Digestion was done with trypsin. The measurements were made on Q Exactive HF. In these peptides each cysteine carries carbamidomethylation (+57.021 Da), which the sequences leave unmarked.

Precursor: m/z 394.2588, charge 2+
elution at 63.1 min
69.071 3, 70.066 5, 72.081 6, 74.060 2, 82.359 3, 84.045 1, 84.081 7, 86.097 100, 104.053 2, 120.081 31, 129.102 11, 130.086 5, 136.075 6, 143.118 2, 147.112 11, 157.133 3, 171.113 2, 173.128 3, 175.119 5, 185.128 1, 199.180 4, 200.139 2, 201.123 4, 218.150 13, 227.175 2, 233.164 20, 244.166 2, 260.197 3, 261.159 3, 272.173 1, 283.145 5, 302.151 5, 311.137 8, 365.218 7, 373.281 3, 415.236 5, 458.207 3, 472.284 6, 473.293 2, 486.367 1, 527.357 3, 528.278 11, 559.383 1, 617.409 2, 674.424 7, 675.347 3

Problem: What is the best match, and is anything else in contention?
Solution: IGMILLK
Confidence: 98%

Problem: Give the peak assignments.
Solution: 147.112 -> y1, 260.197 -> y2, 373.281 -> y3, 486.367 -> y4, 617.409 -> y5, 674.424 -> y6, 171.113 -> b2, 302.151 -> b3, 415.236 -> b4, 129.102 -> y1-H2O, 130.086 -> y1-NH3, 143.118 -> a2, 199.180 -> int(IL-CO), 227.175 -> int(IL), 84.081 -> immonium K-NH3, 86.097 -> immonium L/I, 104.053 -> immonium M

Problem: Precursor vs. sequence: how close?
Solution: The expected m/z is 394.2591, making the error -0.9 ppm.